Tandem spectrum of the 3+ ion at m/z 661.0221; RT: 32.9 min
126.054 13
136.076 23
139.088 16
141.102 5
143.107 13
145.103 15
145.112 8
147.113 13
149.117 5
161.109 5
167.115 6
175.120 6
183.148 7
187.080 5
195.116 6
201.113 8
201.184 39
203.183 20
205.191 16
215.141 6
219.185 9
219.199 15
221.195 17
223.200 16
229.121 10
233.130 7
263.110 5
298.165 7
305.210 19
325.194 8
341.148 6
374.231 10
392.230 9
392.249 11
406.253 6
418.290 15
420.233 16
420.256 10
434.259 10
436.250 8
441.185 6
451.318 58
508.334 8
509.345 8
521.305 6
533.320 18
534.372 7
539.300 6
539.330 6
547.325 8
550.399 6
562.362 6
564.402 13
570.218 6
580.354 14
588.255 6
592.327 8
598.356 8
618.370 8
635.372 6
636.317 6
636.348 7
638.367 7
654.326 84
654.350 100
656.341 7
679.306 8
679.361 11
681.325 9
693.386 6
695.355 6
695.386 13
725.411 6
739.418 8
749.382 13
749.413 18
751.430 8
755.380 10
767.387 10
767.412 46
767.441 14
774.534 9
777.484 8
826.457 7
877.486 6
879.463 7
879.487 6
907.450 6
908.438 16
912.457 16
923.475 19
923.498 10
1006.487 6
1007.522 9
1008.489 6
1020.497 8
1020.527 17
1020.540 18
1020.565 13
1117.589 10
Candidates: {"(+304.21)-SFDIPPPPMDEK(+304.21)": "99%"}
Modified residues: an iTRAQ 8-plex tag on the N-terminus and an iTRAQ 8-plex tag on K12
Formula: C76[13C]14H141N19[15N]2O26S
Mass error: -2.2 ppm
Matched intensity: 26%
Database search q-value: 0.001
From protein: Phosphoglycerate mutase (PGAM2, A0ABI7X650)
Residues: 118-129
Taxon: Felis catus
Neutral mass: 1980.044 Da
Order taken from the database: F2-D3, P8-M9
Annotated peaks:
ion	m/z
b1	392.249
y1	451.318
b2-H2O	521.305
y2	580.354
b3-H2O	636.317
b3	654.350
y3	695.386
b4-H2O	749.413
b4	767.412
y5	923.475
y6	1020.540
y7	1117.589

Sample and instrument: The specimen is from Felis catus. The sample: time: 7 days post-infection. Digestion enzyme: trypsin. The mass spectrometer used for acquisition was TripleTOF 5600.